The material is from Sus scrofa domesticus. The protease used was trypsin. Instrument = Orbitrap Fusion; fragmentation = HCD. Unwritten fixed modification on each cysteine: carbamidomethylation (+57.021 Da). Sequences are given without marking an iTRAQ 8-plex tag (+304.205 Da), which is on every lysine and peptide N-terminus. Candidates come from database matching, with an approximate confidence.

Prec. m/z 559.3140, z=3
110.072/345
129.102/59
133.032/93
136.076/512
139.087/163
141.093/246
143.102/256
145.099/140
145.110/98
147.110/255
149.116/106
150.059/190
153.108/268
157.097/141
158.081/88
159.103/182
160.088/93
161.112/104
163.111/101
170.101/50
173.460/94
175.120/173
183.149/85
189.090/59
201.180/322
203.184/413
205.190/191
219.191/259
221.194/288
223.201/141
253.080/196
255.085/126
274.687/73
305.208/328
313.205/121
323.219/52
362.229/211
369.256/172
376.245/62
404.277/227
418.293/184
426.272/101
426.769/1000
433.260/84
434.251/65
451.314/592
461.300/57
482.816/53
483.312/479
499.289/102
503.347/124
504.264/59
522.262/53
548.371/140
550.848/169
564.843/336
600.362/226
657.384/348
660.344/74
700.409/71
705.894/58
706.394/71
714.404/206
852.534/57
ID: KDLYANNVM (very high)
Formula: C60[13C]14H122N18[15N]2O21S
Calculated mass: 1674.9225 Da
Error: -1.4 ppm
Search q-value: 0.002
Observed mass: 1674.920 Da
Cleavage: one end was not made by the enzyme
Explained peaks: y1 = 150.06 | b1^2 = 369.26 | b2 = 852.53 | b2^2 = 426.77 | b3^2 = 483.31 | b4^2 = 564.84 | b5^2 = 600.36 | b6^2 = 657.38 | b7^2 = 714.40 | b7-17^2 = 705.89 | imm(Y) = 136.08 | whole tag = 305.21 | b7-17^2+i = 706.39